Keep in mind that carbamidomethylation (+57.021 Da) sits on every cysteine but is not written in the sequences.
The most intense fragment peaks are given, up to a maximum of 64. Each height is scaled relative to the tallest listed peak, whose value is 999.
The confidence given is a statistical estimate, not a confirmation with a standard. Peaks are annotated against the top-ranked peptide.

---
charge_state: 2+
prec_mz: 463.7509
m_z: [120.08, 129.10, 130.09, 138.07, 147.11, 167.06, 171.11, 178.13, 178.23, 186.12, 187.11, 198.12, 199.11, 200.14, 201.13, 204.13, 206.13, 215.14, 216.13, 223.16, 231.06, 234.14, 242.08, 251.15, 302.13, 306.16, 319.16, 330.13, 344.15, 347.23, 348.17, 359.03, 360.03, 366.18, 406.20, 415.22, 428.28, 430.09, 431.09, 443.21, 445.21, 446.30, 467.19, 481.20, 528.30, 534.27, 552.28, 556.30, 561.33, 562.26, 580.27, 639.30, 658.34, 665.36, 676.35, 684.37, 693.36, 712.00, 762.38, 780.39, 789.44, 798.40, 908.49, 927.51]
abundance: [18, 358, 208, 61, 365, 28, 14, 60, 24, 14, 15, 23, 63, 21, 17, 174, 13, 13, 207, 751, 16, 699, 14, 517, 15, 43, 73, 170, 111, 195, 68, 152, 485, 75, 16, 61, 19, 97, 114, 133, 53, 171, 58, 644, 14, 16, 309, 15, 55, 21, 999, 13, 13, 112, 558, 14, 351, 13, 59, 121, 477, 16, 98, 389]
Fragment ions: y1-H2O+ = 129.10 | y1-NH3+ = 130.09 | y1+ = 147.11 | internal LS = 201.13 | y4-NH3++ = 215.14 | y2-H2O+ = 216.13 | a2+ = 223.16 | internal DD = 231.06 | y2+ = 234.14 | b2+ = 251.15 | internal DDV = 330.13 | internal IDD = 344.15 | y3+ = 347.23 | b3-H2O+ = 348.17 | b3+ = 366.18 | internal DVLS = 415.22 | internal IDDV = 443.21 | y4+ = 446.30 | b4+ = 481.20 | a5+ = 552.28 | y5+ = 561.33 | b5-H2O+ = 562.26 | b5+ = 580.27 | y6-H2O+ = 658.34 | a6+ = 665.36 | y6+ = 676.35 | b6+ = 693.36 | b7-H2O+ = 762.38 | b7+ = 780.39 | y7+ = 789.44
What it could be:
1. HIDDVLSK (prob. 99%)
PTMs: none
Formula: C40H67N11O14
Calculated mass: 925.4869 Da
Precursor error: +0.4 ppm
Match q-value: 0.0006
Precursor neutral mass: 925.487 Da
Residues whose order the peaks leave open: none

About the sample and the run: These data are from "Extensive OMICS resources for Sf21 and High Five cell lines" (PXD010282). The study covers Spodoptera frugiperda and Trichoplusia ni. Sample conditions: strain: High Five; material: cells; extract: tryptic peptides, high pH reversed-phase prefractionated; method: MaxQuant Andromeda peak list, HCD FTMS. The digest was prepared with trypsin. Note that fragments of known charge are reported as if singly charged.